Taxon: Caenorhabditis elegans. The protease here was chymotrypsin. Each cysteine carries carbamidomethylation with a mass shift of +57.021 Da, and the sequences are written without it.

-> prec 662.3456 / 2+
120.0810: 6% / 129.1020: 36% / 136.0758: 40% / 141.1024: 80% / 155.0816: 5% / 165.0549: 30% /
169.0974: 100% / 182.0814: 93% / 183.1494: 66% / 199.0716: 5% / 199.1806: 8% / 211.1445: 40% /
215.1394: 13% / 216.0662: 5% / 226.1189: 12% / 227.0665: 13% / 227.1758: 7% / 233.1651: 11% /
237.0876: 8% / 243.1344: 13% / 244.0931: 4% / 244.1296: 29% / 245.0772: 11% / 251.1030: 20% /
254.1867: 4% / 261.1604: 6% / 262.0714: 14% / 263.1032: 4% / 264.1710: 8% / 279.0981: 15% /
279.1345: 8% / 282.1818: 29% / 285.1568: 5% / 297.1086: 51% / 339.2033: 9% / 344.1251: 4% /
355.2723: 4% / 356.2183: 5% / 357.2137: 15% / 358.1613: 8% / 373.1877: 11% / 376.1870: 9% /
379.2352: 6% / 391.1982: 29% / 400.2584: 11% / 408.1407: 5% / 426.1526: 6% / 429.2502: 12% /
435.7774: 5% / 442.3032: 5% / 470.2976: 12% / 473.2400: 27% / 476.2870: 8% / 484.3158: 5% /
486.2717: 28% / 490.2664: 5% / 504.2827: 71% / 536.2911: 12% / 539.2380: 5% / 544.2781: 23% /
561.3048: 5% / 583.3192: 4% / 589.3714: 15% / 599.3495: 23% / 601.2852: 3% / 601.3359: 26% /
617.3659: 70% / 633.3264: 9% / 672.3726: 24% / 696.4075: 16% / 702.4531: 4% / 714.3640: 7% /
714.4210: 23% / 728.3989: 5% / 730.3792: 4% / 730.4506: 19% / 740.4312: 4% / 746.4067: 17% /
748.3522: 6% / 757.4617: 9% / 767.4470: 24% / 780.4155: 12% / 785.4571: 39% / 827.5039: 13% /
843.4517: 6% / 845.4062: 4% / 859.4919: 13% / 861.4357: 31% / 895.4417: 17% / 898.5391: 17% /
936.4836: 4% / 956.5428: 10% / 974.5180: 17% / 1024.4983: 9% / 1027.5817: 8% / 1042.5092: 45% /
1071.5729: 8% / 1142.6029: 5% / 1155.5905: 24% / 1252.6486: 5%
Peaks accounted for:
- imm F, 120.0810
- imm Y, 136.0758
- a2, 141.1024
- b2, 169.0974
- y1, 182.0814
- internal-PL-28, 183.1494
- internal-II-28, 199.1806
- internal-PL, 211.1445
- internal-IE-28, 215.1394
- internal-ED-18, 227.0665
- internal-II, 227.1758
- internal-LF-28, 233.1651
- internal-IE, 243.1344
- internal-DK, 244.1296
- internal-ED, 245.0772
- a3, 254.1867
- internal-LF, 261.1604
- internal-FD, 263.1032
- b3-18, 264.1710
- y2-18, 279.0981
- b3, 282.1818
- y2, 297.1086
- internal-KII, 355.2723
- internal-IIE, 356.2183
- internal-DKI, 357.2137
- internal-IED, 358.1613
- internal-LFD, 376.1870
- internal-FDK, 391.1982
- y3-18, 408.1407
- y3, 426.1526
- b4, 429.2502
- internal-DKII, 470.2976
- internal-PLFD, 473.2400
- internal-KIIE, 484.3158
- internal-LFDK, 504.2827
- y4, 539.2380
- b5, 544.2781
- internal-PLFDK, 601.3359
- b6, 672.3726
- internal-PLFDKI, 714.4210
- a7, 757.4617
- b7-18, 767.4470
- y6, 780.4155
- b7, 785.4571
- y7, 895.4417
- b8, 898.5391
- y8-18, 1024.4983
- b9, 1027.5817
- y8, 1042.5092
- b10, 1142.6029
- y9, 1155.5905
- y10, 1252.6486
Best hit: APLFDKIIEDY (near certain)
Modifications: none; Formula: C63H94N12O19; Calculated monoisotopic mass: 1322.6758 Da; Precursor error: +0.6 ppm; Share of listed intensity explained: 67%; Backbone bonds with an ion: 10 of 10; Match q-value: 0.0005